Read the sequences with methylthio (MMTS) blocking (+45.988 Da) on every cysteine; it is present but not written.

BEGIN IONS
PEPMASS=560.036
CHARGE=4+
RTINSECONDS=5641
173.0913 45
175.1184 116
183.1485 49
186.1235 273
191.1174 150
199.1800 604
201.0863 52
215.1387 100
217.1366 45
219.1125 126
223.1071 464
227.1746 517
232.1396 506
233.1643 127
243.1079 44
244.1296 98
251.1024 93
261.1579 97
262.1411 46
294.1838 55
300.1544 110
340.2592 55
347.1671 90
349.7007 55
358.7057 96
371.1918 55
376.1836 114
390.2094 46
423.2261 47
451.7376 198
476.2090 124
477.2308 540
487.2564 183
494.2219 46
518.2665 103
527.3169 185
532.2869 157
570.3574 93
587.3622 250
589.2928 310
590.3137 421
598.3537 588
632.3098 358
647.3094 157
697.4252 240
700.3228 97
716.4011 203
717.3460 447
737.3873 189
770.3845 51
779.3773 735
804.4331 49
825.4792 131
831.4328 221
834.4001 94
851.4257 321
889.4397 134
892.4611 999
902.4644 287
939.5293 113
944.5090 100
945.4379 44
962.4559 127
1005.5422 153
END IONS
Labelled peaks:
587.3622 y5
294.1838 y5^2+
716.4011 y6
358.7057 y6^2+
831.4328 y7
944.5090 y8
251.1024 b2
494.2219 b4
647.3094 b11^2+
349.7007 y6-H2O^2+
476.2090 b4-H2O
223.1071 a2
First choice: SYKDYIHSGLELDEGNRLK, fairly confident
Mods: none
Molecular formula: C98H153N27O33
Matched intensity: 15%
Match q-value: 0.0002
Protein's organism: Saccharomyces cerevisiae
Order taken from the database: S1-Y2, K3-D4, Y5-E11, G15-K19
Probable co-eluting peptide: KVAEVAVQNFITNDK (3+), giving y2 262.1411, y3 376.1836, y4 477.2308, b5 527.3169, y5 590.3137, b6 598.3537, b7 697.4252, y6 737.3873, b8 825.4792, y7 851.4257, b9 939.5293

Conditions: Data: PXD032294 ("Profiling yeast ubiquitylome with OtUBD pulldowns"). The analysed material came from Saccharomyces cerevisiae. The sample: material: whole cell lysate, affinity pulldown eluate; medium: YPD; time: mid-exponential phase. The protein sample was treated with trypsin for digestion. Spectra were acquired on Q Exactive.